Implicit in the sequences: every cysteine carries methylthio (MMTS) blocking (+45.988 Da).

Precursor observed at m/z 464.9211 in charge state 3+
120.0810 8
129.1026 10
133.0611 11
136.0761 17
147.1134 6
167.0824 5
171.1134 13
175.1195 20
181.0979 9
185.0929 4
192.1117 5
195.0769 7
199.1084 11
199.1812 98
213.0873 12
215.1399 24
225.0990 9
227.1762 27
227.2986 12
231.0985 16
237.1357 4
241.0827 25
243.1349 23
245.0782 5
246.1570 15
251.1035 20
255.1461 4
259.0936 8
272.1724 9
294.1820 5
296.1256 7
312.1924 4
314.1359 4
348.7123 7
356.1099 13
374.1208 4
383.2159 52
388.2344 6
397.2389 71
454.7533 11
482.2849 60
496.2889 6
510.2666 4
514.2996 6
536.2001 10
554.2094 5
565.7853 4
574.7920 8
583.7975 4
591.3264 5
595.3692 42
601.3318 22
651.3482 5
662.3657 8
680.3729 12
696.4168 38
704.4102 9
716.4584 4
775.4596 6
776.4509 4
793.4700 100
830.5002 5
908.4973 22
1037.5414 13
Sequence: LLEEDPTLVHAR, probability 0.99
Mods: none
Precursor error: +0.4 ppm
Share of listed intensity explained: 79%
Bonds covered: 10 of 11
Assignments: 171.1134 internal PT-CO, 175.1195 y1, 181.0979 internal PT-H2O, 185.0929 internal DP-CO, 192.1117 y3++, 199.1084 internal PT, 199.1812 a2, 213.0873 internal DP, 215.1399 internal TL, 227.1762 b2, 231.0985 internal EE-CO, 237.1357 internal VH, 241.0827 internal EE-H2O, 243.1349 internal LE, 245.0782 internal ED, 246.1570 y2, 259.0936 internal EE, 294.1820 internal PTL-H2O, 296.1256 internal DPT-H2O, 312.1924 internal PTL, 314.1359 internal DPT, 348.7123 y6++, 356.1099 internal EED-H2O, 374.1208 internal EED, 383.2159 y3, 388.2344 y7-H2O++, 397.2389 y7++, 454.7533 y8++, 482.2849 y4, 510.2666 y9-H2O++, 574.7920 y10-H2O++, 583.7975 y10++, 595.3692 y5, 696.4168 y6, 775.4596 y7-H2O, 776.4509 y7-NH3, 793.4700 y7, 908.4973 y8, 1037.5414 y9

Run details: Biological source: Arabidopsis thaliana. Protease: trypsin. Peptides were fragmented with HCD and the spectra were recorded on Orbitrap Exploris 480.